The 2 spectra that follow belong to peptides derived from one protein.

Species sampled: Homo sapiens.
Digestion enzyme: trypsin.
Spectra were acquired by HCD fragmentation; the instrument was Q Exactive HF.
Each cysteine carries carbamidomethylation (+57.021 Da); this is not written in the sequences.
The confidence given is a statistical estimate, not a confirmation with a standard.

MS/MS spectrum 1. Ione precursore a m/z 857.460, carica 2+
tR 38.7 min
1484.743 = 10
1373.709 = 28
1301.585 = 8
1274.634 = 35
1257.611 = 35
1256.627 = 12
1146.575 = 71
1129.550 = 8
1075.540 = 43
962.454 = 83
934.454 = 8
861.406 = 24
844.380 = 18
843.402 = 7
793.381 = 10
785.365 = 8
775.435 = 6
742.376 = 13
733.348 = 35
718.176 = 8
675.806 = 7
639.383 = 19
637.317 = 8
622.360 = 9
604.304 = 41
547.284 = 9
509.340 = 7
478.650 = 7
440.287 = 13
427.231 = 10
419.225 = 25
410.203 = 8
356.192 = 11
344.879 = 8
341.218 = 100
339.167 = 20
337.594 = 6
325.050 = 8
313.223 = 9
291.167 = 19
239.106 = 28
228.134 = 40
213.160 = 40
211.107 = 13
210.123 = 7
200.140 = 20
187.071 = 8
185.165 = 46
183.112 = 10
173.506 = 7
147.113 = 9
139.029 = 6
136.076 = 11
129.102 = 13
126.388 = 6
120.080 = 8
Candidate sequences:
1. LVQVQALTQEGQGAGSK (prob. 99%)
Fragment assignments: 341.218 is b3, 962.454 is y10, 1146.575 is y12, 185.165 is a2, 1075.540 is y11, 604.304 is y7, 213.160 is b2, 228.134 is VQ internal, 733.348 is y8, 1274.634 is y13, 1257.611 is y13-17, 1373.709 is y14, 419.225 is y5, 861.406 is y9, 200.140 is VQ-28 internal, 639.383 is b6, 291.167 is y3, 844.380 is y9-17, 440.287 is b4, 742.376 is y15-18(2+), 129.102 is y1-18, 1256.627 is y13-18, 356.192 is QVQ internal, 1484.743 is y15-17, 427.231 is QVQA internal, 313.223 is a3, 147.113 is y1, 547.284 is y6, 622.360 is b6-17, 187.071 is EG internal, 1129.550 is y12-17, 843.402 is y9-18

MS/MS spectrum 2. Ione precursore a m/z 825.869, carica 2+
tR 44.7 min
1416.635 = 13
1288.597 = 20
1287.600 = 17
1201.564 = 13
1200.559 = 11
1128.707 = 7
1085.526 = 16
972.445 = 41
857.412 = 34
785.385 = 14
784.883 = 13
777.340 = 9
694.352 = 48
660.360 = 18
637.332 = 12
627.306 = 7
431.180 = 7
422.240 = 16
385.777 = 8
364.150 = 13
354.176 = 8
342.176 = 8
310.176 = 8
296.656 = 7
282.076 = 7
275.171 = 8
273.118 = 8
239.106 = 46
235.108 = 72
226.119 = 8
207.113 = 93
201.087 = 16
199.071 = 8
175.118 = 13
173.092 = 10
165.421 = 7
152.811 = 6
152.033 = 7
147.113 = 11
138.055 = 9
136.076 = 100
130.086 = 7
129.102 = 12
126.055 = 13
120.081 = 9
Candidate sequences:
1. YAESDLDYGTNFQK (prob. 99%)
Fragment assignments: 136.076 is imm Y, 207.113 is a2, 235.108 is b2, 694.352 is y6, 972.445 is y8, 857.412 is y7, 1288.597 is y11 M+1, 1287.600 is y11, 1085.526 is y9, 422.240 is y3, 201.087 is AE internal, 364.150 is b3, 1201.564 is y10 M+1, 1416.635 is y12, 637.332 is y5, 129.102 is y1-18, 147.113 is y1, 1200.559 is y10, 173.092 is AE-28 internal, 120.081 is imm F, 275.171 is y2, 273.118 is GTN internal, 130.086 is y1-17, 431.180 is SDLD internal

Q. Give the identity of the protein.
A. Ephrin type-A receptor 2 (EPHA2, P29317).

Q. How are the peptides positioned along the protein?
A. YAESDLDYGTNFQK (123-136), LVQVQALTQEGQGAGSK (504-520).

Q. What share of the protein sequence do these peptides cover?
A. The peptides cover 31 of the 976 residues, i.e. 3%.